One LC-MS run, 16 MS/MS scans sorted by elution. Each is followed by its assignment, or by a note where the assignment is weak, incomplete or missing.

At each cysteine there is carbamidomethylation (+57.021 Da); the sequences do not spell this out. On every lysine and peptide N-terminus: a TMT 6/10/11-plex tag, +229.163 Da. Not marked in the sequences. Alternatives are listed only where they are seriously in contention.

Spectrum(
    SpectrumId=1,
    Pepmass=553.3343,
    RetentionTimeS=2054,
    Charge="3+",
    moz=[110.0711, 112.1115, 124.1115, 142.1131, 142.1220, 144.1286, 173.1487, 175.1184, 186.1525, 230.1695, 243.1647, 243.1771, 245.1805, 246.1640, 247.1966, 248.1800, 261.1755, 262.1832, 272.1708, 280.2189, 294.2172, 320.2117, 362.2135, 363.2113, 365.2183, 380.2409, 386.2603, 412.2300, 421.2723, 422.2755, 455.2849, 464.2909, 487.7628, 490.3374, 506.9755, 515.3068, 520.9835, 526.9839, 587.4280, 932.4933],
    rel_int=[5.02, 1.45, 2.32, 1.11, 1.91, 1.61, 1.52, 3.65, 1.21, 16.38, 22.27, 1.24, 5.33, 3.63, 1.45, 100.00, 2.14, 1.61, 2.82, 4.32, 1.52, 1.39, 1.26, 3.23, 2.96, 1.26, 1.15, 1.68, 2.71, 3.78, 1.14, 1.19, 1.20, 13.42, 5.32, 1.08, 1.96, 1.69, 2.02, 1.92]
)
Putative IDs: {"KPY[+79.9663]LELK": "90%"}
Assignments: 230.1695 [intact tag], 245.1805 [y2^2+], 294.2172 [b1^2+], 487.7628 [y5^2+], 587.4280 [b1]

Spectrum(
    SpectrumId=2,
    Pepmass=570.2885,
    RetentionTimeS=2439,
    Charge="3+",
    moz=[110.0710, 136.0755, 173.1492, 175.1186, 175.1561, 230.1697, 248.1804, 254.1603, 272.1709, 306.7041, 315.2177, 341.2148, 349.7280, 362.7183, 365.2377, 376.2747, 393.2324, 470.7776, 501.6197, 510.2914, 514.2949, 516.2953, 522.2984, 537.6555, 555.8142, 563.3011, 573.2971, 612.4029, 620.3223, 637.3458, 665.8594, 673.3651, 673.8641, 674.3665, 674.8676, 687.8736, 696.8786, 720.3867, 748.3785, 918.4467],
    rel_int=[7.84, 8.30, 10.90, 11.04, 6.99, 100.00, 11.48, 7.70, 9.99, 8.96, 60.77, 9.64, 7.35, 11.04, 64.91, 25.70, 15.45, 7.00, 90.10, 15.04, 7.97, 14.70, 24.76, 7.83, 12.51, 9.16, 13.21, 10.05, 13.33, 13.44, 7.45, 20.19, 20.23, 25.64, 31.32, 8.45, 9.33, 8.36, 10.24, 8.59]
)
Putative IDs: {"YM[+15.9949]SGQTS[+79.9663]PRK": "85%"}
Assignments: 136.0755 [imm. Y], 230.1697 [intact tag], 306.7041 [y3-NH3^2+], 315.2177 [y3^2+], 349.7280 [y4-H3PO4^2+], 365.2377 [a1], 376.2747 [y1], 393.2324 [b1], 563.3011 [b3-CH4SO], 612.4029 [y3-NH3], 620.3223 [b4-CH4SO], 748.3785 [b5-CH4SO]

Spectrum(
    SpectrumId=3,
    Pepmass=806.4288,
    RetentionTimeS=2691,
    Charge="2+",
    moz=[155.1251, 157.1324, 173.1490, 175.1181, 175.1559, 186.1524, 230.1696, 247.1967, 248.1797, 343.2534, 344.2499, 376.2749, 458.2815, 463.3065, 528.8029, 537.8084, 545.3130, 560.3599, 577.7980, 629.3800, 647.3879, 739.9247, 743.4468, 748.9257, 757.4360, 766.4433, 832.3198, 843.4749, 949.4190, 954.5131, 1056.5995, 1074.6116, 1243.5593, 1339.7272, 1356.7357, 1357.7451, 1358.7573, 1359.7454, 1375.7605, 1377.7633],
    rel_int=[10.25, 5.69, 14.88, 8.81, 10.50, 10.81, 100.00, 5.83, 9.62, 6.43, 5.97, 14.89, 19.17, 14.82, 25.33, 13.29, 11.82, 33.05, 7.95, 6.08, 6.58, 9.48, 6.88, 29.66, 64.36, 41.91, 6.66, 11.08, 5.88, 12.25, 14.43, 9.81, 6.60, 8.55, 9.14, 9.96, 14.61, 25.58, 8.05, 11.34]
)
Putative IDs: {"LDSPSRS[+79.9663]PSK": "50%", "LDSPS[+79.9663]RSPSK": "45%"}
Too few site-determining ions to place the modification firmly.
Assignments, assuming the first: 230.1696 [intact tag], 343.2534 [b1], 376.2749 [y1], 458.2815 [b2], 463.3065 [y2], 528.8029 [y8-H3PO4^2+], 545.3130 [b3], 560.3599 [y3], 577.7980 [y8^2+], 629.3800 [y4-H3PO4], 757.4360 [precursor-H3PO4^2+], 954.5131 [b7-H3PO4], 1056.5995 [y8-H3PO4]

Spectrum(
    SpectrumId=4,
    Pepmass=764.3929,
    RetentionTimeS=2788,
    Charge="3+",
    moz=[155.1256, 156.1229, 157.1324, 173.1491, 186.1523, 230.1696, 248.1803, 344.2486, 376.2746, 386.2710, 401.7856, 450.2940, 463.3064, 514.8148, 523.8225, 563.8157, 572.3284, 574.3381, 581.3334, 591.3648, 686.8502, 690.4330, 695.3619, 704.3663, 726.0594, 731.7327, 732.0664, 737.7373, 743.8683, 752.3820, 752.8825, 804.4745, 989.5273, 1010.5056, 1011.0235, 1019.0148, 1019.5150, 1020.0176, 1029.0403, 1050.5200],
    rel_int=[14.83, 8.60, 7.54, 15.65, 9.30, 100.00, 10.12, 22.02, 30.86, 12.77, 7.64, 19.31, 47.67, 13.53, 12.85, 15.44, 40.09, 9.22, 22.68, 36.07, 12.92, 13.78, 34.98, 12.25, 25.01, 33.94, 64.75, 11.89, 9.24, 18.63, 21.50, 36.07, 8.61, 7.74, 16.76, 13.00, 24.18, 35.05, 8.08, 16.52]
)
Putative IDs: {"RSKS[+79.9663]EDMDNVQSK": "75%", "RS[+79.9663]KSEDMDNVQSK": "25%"}
Too few site-determining ions to place the modification firmly.
Assignments, assuming the first: 230.1696 [intact tag], 376.2746 [y1], 386.2710 [b1], 450.2940 [b4-H3PO4^2+], 463.3064 [y2], 514.8148 [b5-H3PO4^2+], 572.3284 [b6-H3PO4^2+], 574.3381 [y3-NH3], 591.3648 [y3], 690.4330 [y4], 695.3619 [b8-H3PO4^2+], 731.7327 [precursor-H3PO4^3+], 732.0664 [precursor-H3PO4^3+ isotope], 752.3820 [b9-H3PO4^2+], 752.8825 [b9-H3PO4^2+ isotope], 804.4745 [y5]

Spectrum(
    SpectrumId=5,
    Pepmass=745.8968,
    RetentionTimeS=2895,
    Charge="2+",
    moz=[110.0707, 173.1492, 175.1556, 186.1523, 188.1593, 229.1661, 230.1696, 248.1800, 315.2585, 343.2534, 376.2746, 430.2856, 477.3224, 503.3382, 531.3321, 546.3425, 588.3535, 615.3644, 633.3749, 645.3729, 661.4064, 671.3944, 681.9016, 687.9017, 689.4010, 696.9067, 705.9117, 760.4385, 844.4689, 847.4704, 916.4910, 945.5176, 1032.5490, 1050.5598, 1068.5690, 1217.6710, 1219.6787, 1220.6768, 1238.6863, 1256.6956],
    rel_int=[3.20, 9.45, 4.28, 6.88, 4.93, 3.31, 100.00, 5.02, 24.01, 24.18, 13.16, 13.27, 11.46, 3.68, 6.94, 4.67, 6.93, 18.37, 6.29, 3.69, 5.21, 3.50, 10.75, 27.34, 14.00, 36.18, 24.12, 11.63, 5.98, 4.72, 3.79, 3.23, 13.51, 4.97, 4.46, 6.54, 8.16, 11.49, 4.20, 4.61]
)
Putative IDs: {"ISTGTASS[+79.9663]TK": "95%"}
Assignments: 230.1696 [intact tag], 315.2585 [a1], 343.2534 [b1], 376.2746 [y1], 430.2856 [b2], 477.3224 [y2], 503.3382 [a3], 531.3321 [b3], 546.3425 [y3-H3PO4], 588.3535 [b4], 633.3749 [y4-H3PO4], 661.4064 [a5], 671.3944 [b5-H2O], 689.4010 [b5], 696.9067 [precursor-H3PO4^2+], 760.4385 [b6], 847.4704 [b7], 916.4910 [b8-H3PO4], 1050.5598 [y9-H3PO4]

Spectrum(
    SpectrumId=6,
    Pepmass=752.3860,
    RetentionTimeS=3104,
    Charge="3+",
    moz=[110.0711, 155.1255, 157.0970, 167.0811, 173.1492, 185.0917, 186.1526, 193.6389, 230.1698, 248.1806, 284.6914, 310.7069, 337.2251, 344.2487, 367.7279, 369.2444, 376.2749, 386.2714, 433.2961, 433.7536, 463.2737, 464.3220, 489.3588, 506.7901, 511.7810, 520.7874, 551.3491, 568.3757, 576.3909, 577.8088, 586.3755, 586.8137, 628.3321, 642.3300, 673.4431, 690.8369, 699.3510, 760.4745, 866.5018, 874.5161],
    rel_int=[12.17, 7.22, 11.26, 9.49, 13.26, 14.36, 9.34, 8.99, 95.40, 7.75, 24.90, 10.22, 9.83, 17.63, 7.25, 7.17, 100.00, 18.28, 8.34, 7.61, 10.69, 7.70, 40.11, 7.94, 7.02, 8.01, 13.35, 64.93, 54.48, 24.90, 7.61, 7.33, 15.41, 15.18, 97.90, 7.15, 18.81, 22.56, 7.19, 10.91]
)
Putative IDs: {"RLS[+79.9663]PSNSSNENSPSIK": "95%"}
Assignments: 157.0970 [internal-PS-CO], 167.0811 [internal-PS-H2O], 185.0917 [internal-PS], 193.6389 [b1^2+], 230.1698 [intact tag], 284.6914 [b3-H3PO4^2+], 337.2251 [y4^2+], 376.2749 [y1], 386.2714 [b1], 433.7536 [b6-H3PO4^2+], 489.3588 [y2], 520.7874 [b8-H3PO4^2+], 568.3757 [b3-H3PO4], 576.3909 [y3], 577.8088 [b9-H3PO4^2+], 642.3300 [b10-H3PO4^2+], 673.4431 [y4], 699.3510 [b11-H3PO4^2+], 760.4745 [y5], 866.5018 [b6-H3PO4], 874.5161 [y6]

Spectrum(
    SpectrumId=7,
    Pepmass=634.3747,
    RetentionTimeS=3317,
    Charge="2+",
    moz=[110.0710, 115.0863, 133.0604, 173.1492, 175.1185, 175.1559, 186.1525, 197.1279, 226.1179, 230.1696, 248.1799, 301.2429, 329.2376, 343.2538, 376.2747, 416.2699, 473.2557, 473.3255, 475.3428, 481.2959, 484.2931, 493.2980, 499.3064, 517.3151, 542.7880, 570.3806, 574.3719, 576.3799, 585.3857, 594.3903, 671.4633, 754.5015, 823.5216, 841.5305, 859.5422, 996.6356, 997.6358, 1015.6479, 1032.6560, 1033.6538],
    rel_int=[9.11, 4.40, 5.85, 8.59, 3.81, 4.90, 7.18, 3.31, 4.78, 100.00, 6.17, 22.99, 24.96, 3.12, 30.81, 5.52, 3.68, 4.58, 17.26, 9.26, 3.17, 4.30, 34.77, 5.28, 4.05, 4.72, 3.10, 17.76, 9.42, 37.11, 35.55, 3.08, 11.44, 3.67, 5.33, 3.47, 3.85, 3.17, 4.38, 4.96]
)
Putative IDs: {"VST[+79.9663]PVVK": "99%"}
Assignments: 230.1696 [intact tag], 301.2429 [a1], 329.2376 [b1], 376.2747 [y1], 416.2699 [b2], 475.3428 [y2], 499.3064 [b3-H3PO4], 585.3857 [precursor-H3PO4^2+], 671.4633 [y4], 754.5015 [y5-H3PO4], 841.5305 [y6-H3PO4]

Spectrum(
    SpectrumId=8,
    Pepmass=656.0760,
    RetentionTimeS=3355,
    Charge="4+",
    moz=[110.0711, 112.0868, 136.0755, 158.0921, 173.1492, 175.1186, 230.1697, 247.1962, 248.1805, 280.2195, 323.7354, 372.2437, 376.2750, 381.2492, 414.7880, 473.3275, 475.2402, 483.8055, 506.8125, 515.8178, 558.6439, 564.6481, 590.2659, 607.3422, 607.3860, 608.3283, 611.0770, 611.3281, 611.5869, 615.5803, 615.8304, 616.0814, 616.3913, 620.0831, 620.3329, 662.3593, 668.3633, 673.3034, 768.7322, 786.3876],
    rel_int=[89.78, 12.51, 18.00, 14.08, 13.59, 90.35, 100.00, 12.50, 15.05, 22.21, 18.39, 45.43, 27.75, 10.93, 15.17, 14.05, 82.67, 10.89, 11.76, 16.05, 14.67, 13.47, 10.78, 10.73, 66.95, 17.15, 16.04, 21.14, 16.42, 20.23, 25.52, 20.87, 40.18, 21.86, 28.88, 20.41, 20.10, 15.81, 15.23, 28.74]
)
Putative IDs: {"KSSISS[+79.9663]ISGRDDLM[+15.9949]DYHR": "35%", "KSS[+79.9663]ISSISGRDDLM[+15.9949]DYHR": "20%", "KSSIS[+79.9663]SISGRDDLM[+15.9949]DYHR": "20%", "KSSISSIS[+79.9663]GRDDLM[+15.9949]DYHR": "5%"}
Too few site-determining ions to place the modification firmly.
Assignments, assuming the first: 110.0711 [imm. H], 112.0868 [imm. R-NH3], 136.0755 [imm. Y], 158.0921 [y1-NH3], 175.1186 [y1], 230.1697 [intact tag], 372.2437 [b3-H2O^2+], 381.2492 [b3^2+], 475.2402 [y3], 515.8178 [b6-H3PO4^2+], 590.2659 [y4], 673.3034 [y5-CH4SO], 786.3876 [y6-CH4SO]

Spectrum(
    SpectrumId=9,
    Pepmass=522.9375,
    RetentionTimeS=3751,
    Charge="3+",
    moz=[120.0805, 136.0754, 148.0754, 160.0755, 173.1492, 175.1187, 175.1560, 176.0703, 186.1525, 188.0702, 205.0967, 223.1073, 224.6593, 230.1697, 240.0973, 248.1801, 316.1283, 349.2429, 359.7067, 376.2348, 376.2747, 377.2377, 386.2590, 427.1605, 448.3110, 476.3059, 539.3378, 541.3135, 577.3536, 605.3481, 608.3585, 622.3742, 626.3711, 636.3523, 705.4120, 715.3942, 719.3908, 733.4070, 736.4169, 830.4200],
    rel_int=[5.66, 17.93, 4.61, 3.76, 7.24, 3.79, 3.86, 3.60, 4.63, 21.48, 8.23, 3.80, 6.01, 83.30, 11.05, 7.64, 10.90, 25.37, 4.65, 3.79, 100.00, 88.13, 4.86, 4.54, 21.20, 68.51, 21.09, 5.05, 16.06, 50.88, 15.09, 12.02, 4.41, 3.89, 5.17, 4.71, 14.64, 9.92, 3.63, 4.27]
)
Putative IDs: {"FVEQQS[+79.9663]YK": "99%"}
Assignments: 120.0805 [imm. F], 136.0754 [imm. Y], 230.1697 [intact tag], 349.2429 [a1], 376.2747 [y1], 377.2377 [b1], 448.3110 [a2], 476.3059 [b2], 539.3378 [y2], 577.3536 [a3], 605.3481 [b3], 608.3585 [y3-H3PO4], 705.4120 [a4], 715.3942 [b4-H2O], 733.4070 [b4], 736.4169 [y4-H3PO4]

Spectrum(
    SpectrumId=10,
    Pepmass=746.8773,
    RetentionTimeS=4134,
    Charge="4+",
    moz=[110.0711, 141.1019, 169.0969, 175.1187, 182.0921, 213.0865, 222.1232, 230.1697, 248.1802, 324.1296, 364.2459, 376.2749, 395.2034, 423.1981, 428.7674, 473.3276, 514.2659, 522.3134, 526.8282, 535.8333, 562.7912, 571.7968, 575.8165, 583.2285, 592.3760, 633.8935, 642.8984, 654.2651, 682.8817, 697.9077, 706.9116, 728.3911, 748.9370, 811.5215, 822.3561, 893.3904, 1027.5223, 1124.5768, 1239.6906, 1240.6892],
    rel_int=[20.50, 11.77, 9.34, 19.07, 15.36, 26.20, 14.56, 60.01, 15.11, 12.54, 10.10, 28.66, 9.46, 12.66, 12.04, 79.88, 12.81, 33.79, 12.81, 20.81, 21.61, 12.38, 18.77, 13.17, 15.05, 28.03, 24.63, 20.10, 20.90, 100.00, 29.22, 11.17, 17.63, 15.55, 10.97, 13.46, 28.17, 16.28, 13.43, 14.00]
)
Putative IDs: {"AKS[+79.9663]ELTLTPDPAPPMAHS[+79.9663]PLHR": "95%"}
Assignments: 110.0711 [imm. H], 175.1187 [y1], 230.1697 [intact tag], 364.2459 [b3-H3PO4^2+], 428.7674 [b4-H3PO4^2+], 514.2659 [y9-H3PO4^2+], 522.3134 [y4], 535.8333 [b6-H3PO4^2+], 562.7912 [y10-H3PO4^2+], 575.8165 [b6-H2O^2+], 592.3760 [b7-H3PO4^2+], 642.8984 [b8-H3PO4^2+], 682.8817 [b8-H2O^2+], 728.3911 [y6-H3PO4], 748.9370 [b10-H3PO4^2+], 1027.5223 [y9-H3PO4], 1124.5768 [y10-H3PO4]

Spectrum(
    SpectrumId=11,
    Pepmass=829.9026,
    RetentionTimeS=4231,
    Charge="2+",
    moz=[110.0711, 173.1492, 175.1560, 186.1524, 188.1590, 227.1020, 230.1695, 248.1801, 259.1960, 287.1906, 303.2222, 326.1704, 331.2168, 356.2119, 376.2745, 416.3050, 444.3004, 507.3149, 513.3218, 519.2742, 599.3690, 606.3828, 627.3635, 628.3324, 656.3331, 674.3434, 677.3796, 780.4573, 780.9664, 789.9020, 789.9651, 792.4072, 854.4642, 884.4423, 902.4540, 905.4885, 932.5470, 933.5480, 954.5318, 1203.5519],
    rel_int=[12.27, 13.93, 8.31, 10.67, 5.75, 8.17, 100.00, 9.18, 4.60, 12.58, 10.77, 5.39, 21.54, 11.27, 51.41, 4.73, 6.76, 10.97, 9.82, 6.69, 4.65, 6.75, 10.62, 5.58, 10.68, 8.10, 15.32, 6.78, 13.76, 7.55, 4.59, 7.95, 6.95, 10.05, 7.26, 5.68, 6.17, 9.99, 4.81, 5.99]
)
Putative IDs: {"GS[+79.9663]YHLDWDK": "99%"}
Assignments: 110.0711 [imm. H], 230.1695 [intact tag], 259.1960 [a1], 287.1906 [b1], 356.2119 [b2-H3PO4], 376.2745 [y1], 519.2742 [b3-H3PO4], 656.3331 [b4-H3PO4], 677.3796 [y3], 792.4072 [y4], 884.4423 [b6-H3PO4], 905.4885 [y5]

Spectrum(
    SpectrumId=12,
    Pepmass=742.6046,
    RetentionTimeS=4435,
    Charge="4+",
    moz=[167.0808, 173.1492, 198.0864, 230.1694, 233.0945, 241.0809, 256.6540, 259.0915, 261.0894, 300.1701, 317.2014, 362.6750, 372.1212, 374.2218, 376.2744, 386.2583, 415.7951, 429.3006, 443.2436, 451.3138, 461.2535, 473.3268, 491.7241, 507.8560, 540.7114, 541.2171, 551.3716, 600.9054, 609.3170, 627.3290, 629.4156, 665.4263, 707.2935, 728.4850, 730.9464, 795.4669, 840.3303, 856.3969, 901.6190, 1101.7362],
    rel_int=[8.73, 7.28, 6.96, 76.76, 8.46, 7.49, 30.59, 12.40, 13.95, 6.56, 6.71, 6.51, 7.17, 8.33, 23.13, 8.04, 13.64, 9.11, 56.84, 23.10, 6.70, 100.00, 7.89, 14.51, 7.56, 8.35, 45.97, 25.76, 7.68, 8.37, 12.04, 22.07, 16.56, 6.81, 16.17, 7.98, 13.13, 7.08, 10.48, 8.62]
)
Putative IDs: {"SGS[+79.9663]PSDNS[+79.9663]GAEEMEVSLAKPK": "95%"}
Assignments: 230.1694 [intact tag], 233.0945 [internal-EM-CO], 241.0809 [internal-EE-H2O], 259.0915 [internal-EE], 261.0894 [internal-EM], 317.2014 [b1], 374.2218 [b2], 376.2744 [y1], 415.7951 [y3^2+], 429.3006 [internal-AK], 443.2436 [b3-H3PO4], 451.3138 [y4^2+], 473.3268 [y2], 507.8560 [y5^2+], 541.2171 [b3], 551.3716 [y6^2+], 600.9054 [y7^2+], 627.3290 [b5-H3PO4], 629.4156 [internal-SLAK], 665.4263 [y8^2+], 707.2935 [b5-H2O], 730.9464 [y9^2+], 795.4669 [y10^2+], 840.3303 [b6], 856.3969 [b7-H3PO4], 901.6190 [y4], 1101.7362 [y6]

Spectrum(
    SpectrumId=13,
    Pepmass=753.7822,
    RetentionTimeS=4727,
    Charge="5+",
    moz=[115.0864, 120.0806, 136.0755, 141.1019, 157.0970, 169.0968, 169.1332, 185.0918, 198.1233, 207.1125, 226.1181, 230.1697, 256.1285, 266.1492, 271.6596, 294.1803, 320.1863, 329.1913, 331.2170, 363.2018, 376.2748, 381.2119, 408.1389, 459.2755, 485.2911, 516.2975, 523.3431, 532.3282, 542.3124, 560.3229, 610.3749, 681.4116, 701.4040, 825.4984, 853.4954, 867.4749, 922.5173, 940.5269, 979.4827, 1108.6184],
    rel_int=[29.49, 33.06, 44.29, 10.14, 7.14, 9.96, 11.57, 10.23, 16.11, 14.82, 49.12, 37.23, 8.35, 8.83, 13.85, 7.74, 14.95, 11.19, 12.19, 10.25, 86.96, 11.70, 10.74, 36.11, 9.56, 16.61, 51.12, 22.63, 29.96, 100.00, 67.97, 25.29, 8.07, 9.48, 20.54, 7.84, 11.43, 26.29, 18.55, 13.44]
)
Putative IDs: {"TQTPPVSPAPQPTEERLPSS[+79.9663]PVYEDAASFK": "55%", "TQTPPVSPAPQPTEERLPS[+79.9663]SPVYEDAASFK": "15%", "TQTPPVSPAPQPTEERLPSSPVY[+79.9663]EDAASFK": "10%", "TQTPPVSPAPQPT[+79.9663]EERLPSSPVYEDAASFK": "10%"}
Too few site-determining ions to place the modification firmly.
Assignments, assuming the first: 120.0806 [imm. F], 136.0755 [imm. Y], 141.1019 [internal-PA-CO], 157.0970 [internal-SP-CO], 169.0968 [internal-PA], 185.0918 [internal-SP], 198.1233 [internal-PQ-CO], 226.1181 [internal-PQ], 230.1697 [intact tag], 256.1285 [internal-SPA], 266.1492 [internal-PAP], 294.1803 [internal-PPV], 331.2170 [b1], 376.2748 [y1], 381.2119 [internal-PPVS], 408.1389 [internal-YED], 459.2755 [b2], 523.3431 [y2], 532.3282 [a3], 542.3124 [b3-H2O], 560.3229 [b3], 610.3749 [y3], 681.4116 [y4], 825.4984 [a6], 853.4954 [b6], 867.4749 [y6], 922.5173 [b7-H2O], 940.5269 [b7], 979.4827 [y7-NH3], 1108.6184 [b9]

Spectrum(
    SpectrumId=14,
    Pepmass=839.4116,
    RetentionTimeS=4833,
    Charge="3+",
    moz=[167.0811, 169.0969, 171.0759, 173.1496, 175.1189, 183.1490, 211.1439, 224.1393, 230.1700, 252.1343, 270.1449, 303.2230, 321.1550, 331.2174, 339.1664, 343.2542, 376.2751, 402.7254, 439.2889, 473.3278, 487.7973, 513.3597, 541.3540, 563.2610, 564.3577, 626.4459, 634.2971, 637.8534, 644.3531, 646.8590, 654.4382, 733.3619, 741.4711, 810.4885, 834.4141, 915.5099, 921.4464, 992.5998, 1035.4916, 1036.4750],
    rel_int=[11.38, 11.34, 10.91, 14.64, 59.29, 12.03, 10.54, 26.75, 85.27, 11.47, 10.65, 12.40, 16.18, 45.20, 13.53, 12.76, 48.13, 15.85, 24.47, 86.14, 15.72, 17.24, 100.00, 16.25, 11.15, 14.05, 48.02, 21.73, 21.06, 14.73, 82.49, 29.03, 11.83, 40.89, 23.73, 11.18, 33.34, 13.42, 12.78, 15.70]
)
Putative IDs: {"TPLLSS[+79.9663]LSATSNNSTVACIDR": "60%", "TPLLSSLS[+79.9663]ATSNNSTVACIDR": "20%", "TPLLSSLSATS[+79.9663]NNSTVACIDR": "5%", "TPLLSSLSAT[+79.9663]SNNSTVACIDR": "5%"}
Too few site-determining ions to place the modification firmly.
Assignments, assuming the first: 175.1189 [y1], 183.1490 [internal-PL-CO], 211.1439 [internal-PL], 230.1700 [intact tag], 303.2230 [a1], 331.2174 [b1], 513.3597 [a3], 541.3540 [b3], 563.2610 [y4], 626.4459 [a4], 634.2971 [y5], 654.4382 [b4], 733.3619 [y6], 741.4711 [b5], 810.4885 [b6-H3PO4], 834.4141 [y7], 921.4464 [y8], 1035.4916 [y9], 1036.4750 [y19-NH3^2+]

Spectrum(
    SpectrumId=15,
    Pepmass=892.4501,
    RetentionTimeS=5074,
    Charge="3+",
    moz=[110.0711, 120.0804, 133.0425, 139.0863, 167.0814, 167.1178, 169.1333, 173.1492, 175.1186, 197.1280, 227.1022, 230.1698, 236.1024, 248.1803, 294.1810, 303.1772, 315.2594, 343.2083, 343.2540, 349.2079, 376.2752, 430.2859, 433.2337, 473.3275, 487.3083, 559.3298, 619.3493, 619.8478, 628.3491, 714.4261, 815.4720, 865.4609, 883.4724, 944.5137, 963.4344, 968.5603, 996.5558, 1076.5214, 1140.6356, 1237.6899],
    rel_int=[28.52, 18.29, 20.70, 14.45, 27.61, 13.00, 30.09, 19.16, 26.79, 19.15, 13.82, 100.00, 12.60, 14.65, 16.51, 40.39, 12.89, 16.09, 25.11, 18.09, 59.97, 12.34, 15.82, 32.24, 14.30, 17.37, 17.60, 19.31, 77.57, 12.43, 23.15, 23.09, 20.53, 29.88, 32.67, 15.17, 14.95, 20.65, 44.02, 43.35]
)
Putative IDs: {"LSES[+79.9663]PASLPSCPPVETALINQR": "99%"}
Assignments: 133.0425 [imm. C(cam)], 169.1333 [internal-PV-CO], 175.1186 [y1], 197.1280 [internal-PV], 230.1698 [intact tag], 294.1810 [internal-PPV], 303.1772 [y2], 315.2594 [a1], 343.2540 [b1], 430.2859 [b2], 559.3298 [b3], 619.3493 [y11^2+], 619.8478 [y11^2+ isotope], 628.3491 [b4-H3PO4], 714.4261 [y6], 815.4720 [y7], 883.4724 [b7-H3PO4], 944.5137 [y8], 963.4344 [b7-H2O], 996.5558 [b8-H3PO4], 1076.5214 [b8-H2O], 1140.6356 [y10], 1237.6899 [y11]

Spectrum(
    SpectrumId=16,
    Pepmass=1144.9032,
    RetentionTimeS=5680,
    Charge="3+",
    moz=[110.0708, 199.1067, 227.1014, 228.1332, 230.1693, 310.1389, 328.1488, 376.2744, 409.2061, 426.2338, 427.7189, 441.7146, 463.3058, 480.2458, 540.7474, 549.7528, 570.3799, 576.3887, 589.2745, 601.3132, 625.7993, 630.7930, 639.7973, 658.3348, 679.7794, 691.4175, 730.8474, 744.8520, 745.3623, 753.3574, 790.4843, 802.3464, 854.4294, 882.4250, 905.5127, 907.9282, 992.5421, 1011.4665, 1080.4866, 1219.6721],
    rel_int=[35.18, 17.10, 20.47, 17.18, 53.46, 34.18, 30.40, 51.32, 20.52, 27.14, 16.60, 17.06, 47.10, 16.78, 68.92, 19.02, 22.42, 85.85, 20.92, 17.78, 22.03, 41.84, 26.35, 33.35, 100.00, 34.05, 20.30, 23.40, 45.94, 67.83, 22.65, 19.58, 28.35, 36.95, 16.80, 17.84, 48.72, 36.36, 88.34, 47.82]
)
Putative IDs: {"ENQGSHES[+79.9663]PTLNPETVAINLSDVDLSK": "95%"}
Assignments: 110.0708 [imm. H], 199.1067 [internal-PT], 227.1014 [internal-PE], 228.1332 [internal-LN], 230.1693 [intact tag], 310.1389 [internal-PET-H2O], 328.1488 [internal-PET], 376.2744 [y1], 426.2338 [internal-PTLN], 441.7146 [b6^2+], 463.3058 [y2], 540.7474 [b8-H3PO4^2+], 576.3887 [y3], 589.2745 [b9-H3PO4^2+], 601.3132 [b3], 639.7973 [b10-H3PO4^2+], 658.3348 [b4], 679.7794 [b10-H2O^2+], 691.4175 [y4], 745.3623 [b5], 753.3574 [b12-H3PO4^2+], 790.4843 [y5], 802.3464 [b12^2+], 854.4294 [a6], 882.4250 [b6], 905.5127 [y6], 992.5421 [y7], 1011.4665 [b7], 1080.4866 [b8-H3PO4], 1219.6721 [y9]

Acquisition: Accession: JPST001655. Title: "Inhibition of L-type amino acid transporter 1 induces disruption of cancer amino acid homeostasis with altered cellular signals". The analysed material came from Homo sapiens. The sample: material: biliary tract cancer cells; strain: KKU-100; time: 15 min; extract: Fe(III)-IMAC phosphopeptide enrichment. Protein digestion was performed with trypsin. Mass spectrometer used: Q Exactive.